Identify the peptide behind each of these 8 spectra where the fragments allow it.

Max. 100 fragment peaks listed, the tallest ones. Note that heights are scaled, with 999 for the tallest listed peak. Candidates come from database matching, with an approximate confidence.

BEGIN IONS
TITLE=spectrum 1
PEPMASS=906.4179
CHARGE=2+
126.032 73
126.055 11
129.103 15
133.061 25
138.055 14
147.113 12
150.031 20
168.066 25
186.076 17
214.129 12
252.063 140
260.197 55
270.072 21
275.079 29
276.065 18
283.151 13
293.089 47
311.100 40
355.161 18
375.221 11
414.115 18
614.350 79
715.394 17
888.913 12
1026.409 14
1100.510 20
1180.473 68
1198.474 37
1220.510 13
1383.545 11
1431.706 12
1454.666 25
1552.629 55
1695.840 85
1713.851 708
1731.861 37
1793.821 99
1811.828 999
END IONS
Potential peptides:
1) RGS[Phospho]SSQSQQATPAADLK (0.80)
Neutral mass: 1810.821 Da
Peak labels: {"147.113": "y1", "260.197": "y2", "375.221": "y3", "614.350": "y6", "715.394": "y7", "1431.706": "y14", "214.129": "b2", "1026.409": "b9", "1198.474": "b11", "1552.629": "b15", "129.103": "y1-H2O", "283.151": "b3-H3PO4", "1100.510": "b11-H3PO4", "1180.473": "b11-H2O", "1454.666": "b15-H3PO4", "1811.828": "p"}

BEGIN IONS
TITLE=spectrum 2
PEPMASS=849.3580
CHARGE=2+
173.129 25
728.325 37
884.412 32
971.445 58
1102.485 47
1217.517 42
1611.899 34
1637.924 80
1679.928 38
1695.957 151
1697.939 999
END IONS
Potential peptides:
1) TVS[Phospho]LDMSGVGMSFMR (0.50)
2) T[Phospho]VSLDMSGVGMSFMR (0.40)
Too few site-determining ions to place the modification firmly.
Neutral mass: 1696.701 Da
Peak labels under the best match: {"728.325": "y6", "884.412": "y8", "971.445": "y9", "1102.485": "y10", "1217.517": "y11", "173.129": "a2"}

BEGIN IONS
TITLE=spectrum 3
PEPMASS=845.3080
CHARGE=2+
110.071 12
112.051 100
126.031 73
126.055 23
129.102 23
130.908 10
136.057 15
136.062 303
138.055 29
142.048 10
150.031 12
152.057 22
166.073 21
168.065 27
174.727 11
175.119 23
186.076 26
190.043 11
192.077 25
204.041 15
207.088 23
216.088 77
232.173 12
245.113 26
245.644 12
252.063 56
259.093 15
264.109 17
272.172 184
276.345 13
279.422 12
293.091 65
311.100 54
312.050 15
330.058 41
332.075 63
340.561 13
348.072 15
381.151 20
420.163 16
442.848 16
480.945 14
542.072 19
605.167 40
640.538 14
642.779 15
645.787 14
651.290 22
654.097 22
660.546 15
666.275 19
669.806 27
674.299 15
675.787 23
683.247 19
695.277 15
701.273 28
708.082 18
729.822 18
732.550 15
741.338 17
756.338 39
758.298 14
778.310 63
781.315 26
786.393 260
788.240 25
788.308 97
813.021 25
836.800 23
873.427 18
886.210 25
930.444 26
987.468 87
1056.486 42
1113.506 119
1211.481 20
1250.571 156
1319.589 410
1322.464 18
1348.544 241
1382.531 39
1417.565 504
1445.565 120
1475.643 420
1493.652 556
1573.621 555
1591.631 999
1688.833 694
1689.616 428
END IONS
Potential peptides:
1) S[Phospho]SSHGS[Phospho]GGSPSC[Carbamidomethyl]GIPR (0.95)
Calculated monoisotopic mass: 1688.6015 Da
Neutral mass: 1688.601 Da
Peak labels: {"175.119": "y1", "272.172": "y2", "786.393": "y7", "873.427": "y8", "930.444": "y9", "987.468": "y10", "1211.481": "y12", "1348.544": "y13", "1056.486": "y11-H3PO4", "1113.506": "y12-H3PO4", "1250.571": "y13-H3PO4", "1417.565": "y14-H2O", "381.151": "b4-H3PO4", "605.167": "b6-H3PO4", "886.210": "b9-H2O", "836.800": "p-NH3 2+", "1689.616": "p", "110.071": "imm(H)"}

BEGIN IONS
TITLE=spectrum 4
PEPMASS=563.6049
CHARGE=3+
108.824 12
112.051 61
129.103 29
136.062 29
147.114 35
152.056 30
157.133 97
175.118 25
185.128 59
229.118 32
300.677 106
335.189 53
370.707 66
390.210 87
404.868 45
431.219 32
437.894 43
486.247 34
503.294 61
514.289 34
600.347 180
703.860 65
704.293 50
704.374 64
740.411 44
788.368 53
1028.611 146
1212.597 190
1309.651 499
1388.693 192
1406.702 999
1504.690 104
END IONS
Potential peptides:
1) LAPPPGSSGSAS[Phospho]PLSQR (0.99)
Calculated monoisotopic mass: 1687.7931 Da
Taxon: Exaiptasia diaphana
Neutral mass: 1687.793 Da
Peak labels: {"175.118": "y1", "390.210": "y3", "503.294": "y4", "600.347": "y5", "300.677": "y5 2+", "1504.690": "y15", "788.368": "y16 2+", "185.128": "b2", "335.189": "y6-H3PO4 2+", "740.411": "y7-H3PO4", "370.707": "y7-H3PO4 2+", "486.247": "y10-H3PO4 2+", "1212.597": "y13-H3PO4", "1309.651": "y14-H3PO4", "1406.702": "y15-H3PO4", "703.860": "y15-H3PO4 2+", "157.133": "a2"}

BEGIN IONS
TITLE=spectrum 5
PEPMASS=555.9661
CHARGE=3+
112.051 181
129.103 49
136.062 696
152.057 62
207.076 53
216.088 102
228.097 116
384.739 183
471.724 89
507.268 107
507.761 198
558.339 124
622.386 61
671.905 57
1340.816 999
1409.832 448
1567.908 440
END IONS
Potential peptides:
1) SAS[Phospho]PPIKHPIAQAIR (0.65)
2) S[Phospho]ASPPIKHPIAQAIR (0.25)
Too few site-determining ions to place the modification firmly.
Taxon: Exaiptasia diaphana
Neutral mass: 1664.876 Da
Peak labels under the best match: {"558.339": "y5", "384.739": "y7 2+", "622.386": "y11 2+", "1340.816": "y12", "1409.832": "y13-H3PO4", "228.097": "b3-H3PO4"}

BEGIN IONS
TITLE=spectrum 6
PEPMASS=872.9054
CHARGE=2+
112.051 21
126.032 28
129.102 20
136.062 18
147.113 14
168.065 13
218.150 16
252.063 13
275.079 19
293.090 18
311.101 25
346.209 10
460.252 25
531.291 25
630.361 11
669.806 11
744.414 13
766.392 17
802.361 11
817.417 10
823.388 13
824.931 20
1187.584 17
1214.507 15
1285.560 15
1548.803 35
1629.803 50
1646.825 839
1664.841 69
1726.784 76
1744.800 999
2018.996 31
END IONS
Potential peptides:
1) S[Phospho]FGSRGSLENVANQAK (0.60)
2) SFGSRGS[Phospho]LENVANQAK (0.15)
3) SFGS[Phospho]RGSLENVANQAK (0.15)
Too few site-determining ions to place the modification firmly.
Taxon: Exaiptasia diaphana
Neutral mass: 1743.796 Da
Peak labels under the best match: {"147.113": "y1", "218.150": "y2", "346.209": "y3", "460.252": "y4", "531.291": "y5", "630.361": "y6", "1285.560": "b12", "129.102": "y1-H2O", "1187.584": "b12-H3PO4", "1744.800": "p"}

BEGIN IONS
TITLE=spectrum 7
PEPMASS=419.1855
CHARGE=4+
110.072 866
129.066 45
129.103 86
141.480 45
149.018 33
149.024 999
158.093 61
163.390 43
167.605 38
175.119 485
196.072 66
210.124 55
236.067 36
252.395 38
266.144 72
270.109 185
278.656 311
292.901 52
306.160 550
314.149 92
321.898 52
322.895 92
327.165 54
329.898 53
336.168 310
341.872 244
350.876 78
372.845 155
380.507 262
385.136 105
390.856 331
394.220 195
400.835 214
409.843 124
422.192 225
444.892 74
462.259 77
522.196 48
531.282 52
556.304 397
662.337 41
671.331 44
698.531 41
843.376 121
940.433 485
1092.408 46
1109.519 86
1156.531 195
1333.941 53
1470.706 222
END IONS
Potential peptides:
1) SS[Phospho]SVRHPGDDHIMR (0.40)
2) S[Phospho]SSVRHPGDDHIMR (0.30)
3) SSS[Phospho]VRHPGDDHIMR (0.25)
Too few site-determining ions to place the modification firmly.
Taxon: Exaiptasia diaphana
Neutral mass: 1672.713 Da
Peak labels under the best match: {"175.119": "y1", "306.160": "y2", "210.124": "y3 2+", "556.304": "y4", "278.656": "y4 2+", "671.331": "y5", "336.168": "y5 2+", "843.376": "y7", "422.192": "y7 2+", "940.433": "y8", "314.149": "y8 3+", "444.892": "y11 3+", "158.093": "y1-NH3", "327.165": "y5-H2O 2+", "270.109": "internal PGD", "385.136": "internal PGDD", "522.196": "internal PGDDH", "110.072": "imm(H)"}

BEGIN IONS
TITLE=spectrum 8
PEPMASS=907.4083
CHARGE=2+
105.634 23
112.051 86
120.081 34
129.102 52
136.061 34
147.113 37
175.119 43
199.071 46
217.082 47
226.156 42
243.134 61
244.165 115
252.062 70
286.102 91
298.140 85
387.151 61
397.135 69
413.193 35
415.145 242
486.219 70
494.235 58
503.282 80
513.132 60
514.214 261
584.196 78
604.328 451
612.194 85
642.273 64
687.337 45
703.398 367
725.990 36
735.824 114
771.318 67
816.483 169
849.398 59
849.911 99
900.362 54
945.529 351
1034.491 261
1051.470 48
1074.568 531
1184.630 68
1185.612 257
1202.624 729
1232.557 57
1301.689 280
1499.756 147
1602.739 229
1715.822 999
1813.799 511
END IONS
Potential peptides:
1) TDS[Phospho]EVQEEIVTNEIK (0.98)
Calculated monoisotopic mass: 1812.8030 Da
Taxon: Exaiptasia diaphana
Neutral mass: 1812.802 Da
Peak labels: {"147.113": "y1", "503.282": "y4", "604.328": "y5", "703.398": "y6", "816.483": "y7", "945.529": "y8", "1074.568": "y9", "1202.624": "y10", "1301.689": "y11", "217.082": "b2", "612.194": "b5", "129.102": "y1-H2O", "1499.756": "y13-H3PO4", "199.071": "b2-H2O", "286.102": "b3-H3PO4", "415.145": "b4-H3PO4", "514.214": "b5-H3PO4", "642.273": "b6-H3PO4", "771.318": "b7-H3PO4", "900.362": "b8-H3PO4", "584.196": "a5", "1813.799": "p", "243.134": "internal EI", "387.151": "internal QEE", "486.219": "internal EVQE"}

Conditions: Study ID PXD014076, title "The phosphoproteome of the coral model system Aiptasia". Taxonomy: Exaiptasia diaphana. Proteolytic enzyme: trypsin. Where isotope peaks gave a fragment's charge, it was converted to its singly charged m/z.